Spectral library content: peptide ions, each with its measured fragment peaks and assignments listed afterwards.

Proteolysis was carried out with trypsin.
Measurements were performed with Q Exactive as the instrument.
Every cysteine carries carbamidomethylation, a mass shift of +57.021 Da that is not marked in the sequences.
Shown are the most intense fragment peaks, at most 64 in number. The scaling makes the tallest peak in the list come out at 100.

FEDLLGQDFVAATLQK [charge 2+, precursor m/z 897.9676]
129.103=5 <y1-18>
130.086=4 <y1-17>
147.113=6 <y1>
187.108=4
199.181=4 <internal LL-28>
201.123=8 <internal DL-28>
213.087=3
224.103=3
227.176=5 <internal LL>
229.119=9 <internal DL>
233.165=5
240.135=4
242.150=4 <internal LQ>
245.077=6 <internal ED>
249.124=18 <a2>
257.161=6 <y2-18>
258.145=9 <y2-17>
261.160=3
263.103=3 <internal DF>
268.166=4 <internal ATL-18>
275.171=8 <y2>
277.118=27 <b2>
278.154=3
286.177=3 <internal ATL>
299.172=2 <internal LGQ>
301.114=4 <internal GQD>
329.221=2
340.151=5 <internal EDL-18>
342.203=7 <internal DLL>
345.181=3
358.160=8 <internal EDL>
362.171=6 <internal DFV>
371.228=3 <y3-17>
385.852=3
388.256=9 <y3>
392.145=100 <b3>
414.199=3 <internal LGQD>
433.209=4 <internal DFVA>
448.182=3 <internal GQDF>
460.207=9
471.246=2 <internal EDLL>
473.274=5
477.235=19 <a4>
489.303=21 <y4>
505.229=12 <b4>
516.245=3
545.299=2
547.252=4
560.340=22 <y5>
561.266=3
573.294=4
587.285=3
590.318=5
631.378=31 <y6>
730.448=10 <y7>
772.360=6
877.516=13 <y8>
885.446=4
992.544=16 <y9>
1120.598=7 <y10>
1160.592=9 <y11-17>
1177.625=81 <y11>
1290.702=28 <y12>
1543.404=9
Confidence: almost certain, 99%

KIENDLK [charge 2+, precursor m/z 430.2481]
65.232=2
70.066=3
72.082=4
74.061=6
82.534=2
82.537=3
84.045=6 <imm E-18>
84.081=100 <imm K-17>
86.097=41 <imm L/I>
91.058=4
98.985=18
101.108=7 <a1>
102.055=13 <imm E>
110.072=45
120.081=4
129.102=75 <y1-18>
130.086=30 <y1-17>
147.113=41 <y1>
158.964=3
161.093=2
167.242=2
197.165=10
198.800=7
208.953=6
210.950=3
215.139=2
222.124=2
225.160=3 <b2-17>
239.114=8
240.135=8
242.187=5 <b2>
243.135=4
249.099=6
258.145=12
260.197=24 <y2>
267.109=18
276.156=6
306.120=2
324.130=6
334.140=7
341.110=5 <internal END-18>
353.218=2 <b3-18>
359.029=6
359.121=5 <internal END>
360.029=18
404.225=3
421.269=2
443.204=17
471.199=32
489.268=4 <y4>
519.250=2
556.288=13
583.272=8 <b5-17>
584.283=15
593.331=6
600.298=16 <b5>
602.388=3
618.311=18 <y5>
704.364=3
713.324=2
722.373=3
731.395=16 <y6>
842.465=2
859.434=6
Confidence: almost certain, 99%